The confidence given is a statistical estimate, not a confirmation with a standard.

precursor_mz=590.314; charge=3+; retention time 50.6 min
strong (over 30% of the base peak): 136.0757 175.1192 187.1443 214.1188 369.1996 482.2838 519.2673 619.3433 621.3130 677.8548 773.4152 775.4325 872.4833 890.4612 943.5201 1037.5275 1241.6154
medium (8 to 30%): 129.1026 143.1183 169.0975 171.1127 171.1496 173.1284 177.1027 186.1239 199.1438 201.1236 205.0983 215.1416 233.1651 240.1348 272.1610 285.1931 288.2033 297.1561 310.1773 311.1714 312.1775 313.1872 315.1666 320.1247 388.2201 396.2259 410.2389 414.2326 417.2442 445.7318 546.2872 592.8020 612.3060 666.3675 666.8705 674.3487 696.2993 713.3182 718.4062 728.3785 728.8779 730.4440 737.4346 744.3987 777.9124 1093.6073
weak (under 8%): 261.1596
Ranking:
#1 QNLDNQIAVVQEEIR | firm
Formula: C74H125N23O27 | Theoretical neutral mass: 1767.9115 Da | Matched intensity: 18% | Source protein: Zinc protease (FRAAL6042, Q0RD08) | Taxon: Frankia alni | Order taken from the database: Q1-Q6
Interpreted peaks:
175.1192	y1
288.2033	y2
417.2442	y3
546.2872	y4
674.3487	y5
696.2993	b6-NH3
713.3182	b6
773.4152	y6
872.4833	y7
943.5201	y8
Likely interfering peptide: GGVVTIGFFDGVHLGHR, 3+, precursor 589.98. Ions: b3 214.1188, y2 312.1775, b4 313.1872, y3 369.1996, b5 414.2326, y4 482.2838, y5 619.3433, y6 718.4062, y7 775.4325, y8 890.4612, y9 1037.5275, y11 1241.6154

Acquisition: The sample was obtained from Frankia alni ACN14a. Conditions of this sample: strain: ACN14a. Digestion enzyme: trypsin. Spectra from Q Exactive.